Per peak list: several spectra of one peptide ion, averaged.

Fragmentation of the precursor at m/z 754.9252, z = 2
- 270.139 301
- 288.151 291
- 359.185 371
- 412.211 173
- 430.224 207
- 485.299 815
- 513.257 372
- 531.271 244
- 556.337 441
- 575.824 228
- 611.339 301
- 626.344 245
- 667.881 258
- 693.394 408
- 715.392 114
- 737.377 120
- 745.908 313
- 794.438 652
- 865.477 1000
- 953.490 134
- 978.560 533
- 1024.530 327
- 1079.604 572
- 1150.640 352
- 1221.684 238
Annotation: 865.477 y9, 485.299 y5, 794.438 y8, 1079.604 y11, 978.560 y10, 556.337 y6, 693.394 y7, 513.257 b6-H2O, 359.185 b4, 1150.640 y12, 1024.530 b11, 745.908 precursor-H2O^2, 611.339 y13^2, 270.139 b3-H2O, 288.151 b3, 667.881 y14^2, 626.344 b7-H2O, 531.271 b6, 1221.684 y13, 575.824 y12^2, 430.224 b5, 412.211 b5-H2O, 953.490 b10, 715.392 b8
Assignment: SSLAATLATHAPLAGK (99%)
Mods: none | Residues whose order the peaks leave open: P12-K16

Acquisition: This sample is of Zea mays origin. Frag. method: CID.